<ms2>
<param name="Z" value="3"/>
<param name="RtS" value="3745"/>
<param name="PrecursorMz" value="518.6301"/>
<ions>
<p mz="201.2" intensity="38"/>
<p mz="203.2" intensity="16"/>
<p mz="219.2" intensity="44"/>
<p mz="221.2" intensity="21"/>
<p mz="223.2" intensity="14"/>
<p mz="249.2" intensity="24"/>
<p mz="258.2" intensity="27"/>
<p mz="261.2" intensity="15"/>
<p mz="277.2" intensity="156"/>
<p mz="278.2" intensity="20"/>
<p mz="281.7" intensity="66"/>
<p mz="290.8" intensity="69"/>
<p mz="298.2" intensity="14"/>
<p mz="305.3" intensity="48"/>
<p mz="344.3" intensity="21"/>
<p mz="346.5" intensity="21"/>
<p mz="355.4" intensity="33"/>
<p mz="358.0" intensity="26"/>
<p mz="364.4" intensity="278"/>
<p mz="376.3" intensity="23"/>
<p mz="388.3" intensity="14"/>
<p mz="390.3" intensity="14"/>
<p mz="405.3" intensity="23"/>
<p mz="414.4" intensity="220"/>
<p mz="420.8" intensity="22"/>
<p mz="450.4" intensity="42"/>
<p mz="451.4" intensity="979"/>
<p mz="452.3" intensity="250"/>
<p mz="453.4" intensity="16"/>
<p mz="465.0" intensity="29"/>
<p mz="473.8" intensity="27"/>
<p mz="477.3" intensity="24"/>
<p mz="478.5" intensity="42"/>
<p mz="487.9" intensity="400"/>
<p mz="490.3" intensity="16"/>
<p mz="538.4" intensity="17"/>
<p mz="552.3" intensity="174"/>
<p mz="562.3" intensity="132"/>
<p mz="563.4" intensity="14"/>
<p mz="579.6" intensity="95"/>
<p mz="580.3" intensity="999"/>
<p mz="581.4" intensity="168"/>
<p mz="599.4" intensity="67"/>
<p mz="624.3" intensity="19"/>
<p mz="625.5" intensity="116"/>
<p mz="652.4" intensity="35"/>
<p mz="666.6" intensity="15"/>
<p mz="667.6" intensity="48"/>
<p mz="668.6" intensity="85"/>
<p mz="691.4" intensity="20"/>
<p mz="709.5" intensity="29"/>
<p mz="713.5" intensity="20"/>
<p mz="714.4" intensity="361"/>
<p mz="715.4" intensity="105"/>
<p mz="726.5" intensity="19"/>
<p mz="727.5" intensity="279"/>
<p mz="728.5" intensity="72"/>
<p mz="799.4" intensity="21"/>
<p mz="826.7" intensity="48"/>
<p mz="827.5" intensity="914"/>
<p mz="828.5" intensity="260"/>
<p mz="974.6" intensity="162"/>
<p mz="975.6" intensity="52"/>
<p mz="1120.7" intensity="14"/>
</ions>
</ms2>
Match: [iTRAQ8plex]-FFDLFEK[iTRAQ8plex] [confident]
PTMs: an iTRAQ 8-plex tag on the N-terminus and an iTRAQ 8-plex tag on K7
Theoretical neutral mass: 1552.8751 Da
Precursor error: -4.3 ppm
Bond coverage: 5 of 6
Measured neutral mass: 1552.868 Da
Fragment ions:
451.4 → y1 +K[iTRAQ8plex]
580.3 → y2 +E
290.8 → y2^2
727.5 → y3 +F
364.4 → y3^2
420.8 → y4^2 +L
478.5 → y5^2 +D
599.4 → b2 +[iTRAQ8plex]-FF
714.4 → b3 +D
827.5 → b4 +L
414.4 → b4^2
974.6 → b5 +F
487.9 → b5^2
562.3 → y2-H2O
709.5 → y3-H2O
405.3 → b4-H2O^2
552.3 → b6^2 or y6^2
563.4 → y2-H2O 13C
715.4 → b3 13C
728.5 → y3 13C
828.5 → b4 13C
975.6 → b5 13C

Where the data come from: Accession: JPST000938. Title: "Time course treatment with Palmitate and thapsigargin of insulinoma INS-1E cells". The sample under study is from Rattus rattus. Conditions of this sample: material: INS-1E insulinoma cells; strain: INS-1E. Digestion was done with trypsin. MS instrument: LTQ Orbitrap Velos | fragmentation: CID. MS2 resolution: low (0.5 m/z tolerance).